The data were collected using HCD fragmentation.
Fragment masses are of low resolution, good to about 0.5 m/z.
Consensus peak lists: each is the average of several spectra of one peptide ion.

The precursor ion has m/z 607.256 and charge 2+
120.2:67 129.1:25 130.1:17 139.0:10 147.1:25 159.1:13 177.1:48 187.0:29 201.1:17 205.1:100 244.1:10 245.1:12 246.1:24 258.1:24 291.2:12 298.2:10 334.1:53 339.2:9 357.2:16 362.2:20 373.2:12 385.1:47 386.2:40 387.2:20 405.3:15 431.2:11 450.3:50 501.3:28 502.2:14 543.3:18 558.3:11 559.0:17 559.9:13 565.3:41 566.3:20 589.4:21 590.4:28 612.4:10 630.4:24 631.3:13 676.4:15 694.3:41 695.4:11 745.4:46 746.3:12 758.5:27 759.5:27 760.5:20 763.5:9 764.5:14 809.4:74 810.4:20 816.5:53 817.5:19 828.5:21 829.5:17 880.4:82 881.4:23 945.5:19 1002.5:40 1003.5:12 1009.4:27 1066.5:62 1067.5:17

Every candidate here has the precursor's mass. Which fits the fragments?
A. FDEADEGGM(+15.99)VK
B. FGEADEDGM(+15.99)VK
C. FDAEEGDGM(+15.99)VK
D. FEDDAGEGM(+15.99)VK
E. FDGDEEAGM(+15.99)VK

Final answer: B, FGEADEDGM(+15.99)VK.

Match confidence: near certain
Matched peaks: 129.1: y1-H2O, 147.1: y1, 177.1: a2, 187.0: b2-H2O, 205.1: b2, 246.1: y2, 334.1: b3, 405.3: b4 or y7++, 450.3: y4, 565.3: y5, 566.3: y5 13C, 694.3: y6, 695.4: y6 13C, 809.4: y7, 810.4: y7 13C, 880.4: y8, 881.4: y8 13C, 1009.4: y9, 1066.5: y10